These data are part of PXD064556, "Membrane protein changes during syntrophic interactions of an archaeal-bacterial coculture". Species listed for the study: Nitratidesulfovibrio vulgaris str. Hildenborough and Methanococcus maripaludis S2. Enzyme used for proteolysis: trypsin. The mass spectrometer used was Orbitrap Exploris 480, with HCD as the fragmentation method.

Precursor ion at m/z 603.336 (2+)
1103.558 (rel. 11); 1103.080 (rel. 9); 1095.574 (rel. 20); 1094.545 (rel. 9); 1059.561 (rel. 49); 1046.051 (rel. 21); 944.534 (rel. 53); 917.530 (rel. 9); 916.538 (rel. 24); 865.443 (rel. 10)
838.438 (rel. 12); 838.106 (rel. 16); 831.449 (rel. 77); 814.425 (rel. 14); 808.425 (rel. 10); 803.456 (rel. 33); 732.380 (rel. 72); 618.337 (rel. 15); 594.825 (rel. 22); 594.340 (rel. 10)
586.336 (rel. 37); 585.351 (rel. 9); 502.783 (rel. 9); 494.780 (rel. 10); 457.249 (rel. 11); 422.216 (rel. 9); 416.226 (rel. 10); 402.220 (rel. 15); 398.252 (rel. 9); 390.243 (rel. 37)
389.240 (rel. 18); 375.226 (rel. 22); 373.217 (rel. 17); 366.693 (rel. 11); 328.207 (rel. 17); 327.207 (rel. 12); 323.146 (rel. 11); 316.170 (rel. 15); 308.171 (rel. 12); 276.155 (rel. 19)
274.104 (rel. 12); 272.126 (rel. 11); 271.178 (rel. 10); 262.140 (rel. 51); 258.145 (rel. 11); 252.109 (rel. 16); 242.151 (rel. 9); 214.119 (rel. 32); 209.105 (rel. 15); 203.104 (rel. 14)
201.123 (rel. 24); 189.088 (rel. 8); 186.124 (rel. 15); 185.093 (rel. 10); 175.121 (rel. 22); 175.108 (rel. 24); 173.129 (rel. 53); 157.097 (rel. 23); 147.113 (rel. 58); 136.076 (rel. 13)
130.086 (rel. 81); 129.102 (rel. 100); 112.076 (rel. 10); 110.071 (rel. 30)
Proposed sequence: RIQGYNVLDK (prob. 0.99)
Modifications: none
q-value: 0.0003
Taxon: Methanococcus maripaludis
Precursor neutral mass: 1204.657 Da
Order not fixed by the main ion series: R1-Q3, G4-Y5
Marked peaks:
1103.558 (rel. 11) = ?; 1103.080 (rel. 9) = ?; 1095.574 (rel. 20) = ?; 1094.545 (rel. 9) = ?; 1059.561 (rel. 49) = b(9)+; 1046.051 (rel. 21) = ?; 944.534 (rel. 53) = b(8)+; 917.530 (rel. 9) = ?; 916.538 (rel. 24) = a(8)+; 865.443 (rel. 10) = ?
838.438 (rel. 12) = ?; 838.106 (rel. 16) = ?; 831.449 (rel. 77) = b(7)+; 814.425 (rel. 14) = b(7)-NH3+; 808.425 (rel. 10) = y(7)+; 803.456 (rel. 33) = a(7)+; 732.380 (rel. 72) = b(6)+; 618.337 (rel. 15) = b(5)+; 594.825 (rel. 22) = parent-NH3++; 594.340 (rel. 10) = ?
586.336 (rel. 37) = ?; 585.351 (rel. 9) = ?; 502.783 (rel. 9) = ?; 494.780 (rel. 10) = ?; 457.249 (rel. 11) = ?; 422.216 (rel. 9) = ?; 416.226 (rel. 10) = b(7)++; 402.220 (rel. 15) = ?; 398.252 (rel. 9) = b(3)+; 390.243 (rel. 37) = ?
389.240 (rel. 18) = ?; 375.226 (rel. 22) = y(3)+; 373.217 (rel. 17) = ?; 366.693 (rel. 11) = b(6)++; 328.207 (rel. 17) = ?; 327.207 (rel. 12) = ?; 323.146 (rel. 11) = ?; 316.170 (rel. 15) = ?; 308.171 (rel. 12) = ?; 276.155 (rel. 19) = ?
274.104 (rel. 12) = ?; 272.126 (rel. 11) = ?; 271.178 (rel. 10) = ?; 262.140 (rel. 51) = y(2)+; 258.145 (rel. 11) = ?; 252.109 (rel. 16) = ?; 242.151 (rel. 9) = ?; 214.119 (rel. 32) = ?; 209.105 (rel. 15) = ?; 203.104 (rel. 14) = ?
201.123 (rel. 24) = ?; 189.088 (rel. 8) = ?; 186.124 (rel. 15) = ?; 185.093 (rel. 10) = ?; 175.121 (rel. 22) = ?; 175.108 (rel. 24) = ?; 173.129 (rel. 53) = ?; 157.097 (rel. 23) = ?; 147.113 (rel. 58) = y(1)+; 136.076 (rel. 13) = imm(Y)
130.086 (rel. 81) = y(1)-NH3+; 129.102 (rel. 100) = y(1)-H2O+; 112.076 (rel. 10) = ?; 110.071 (rel. 30) = ?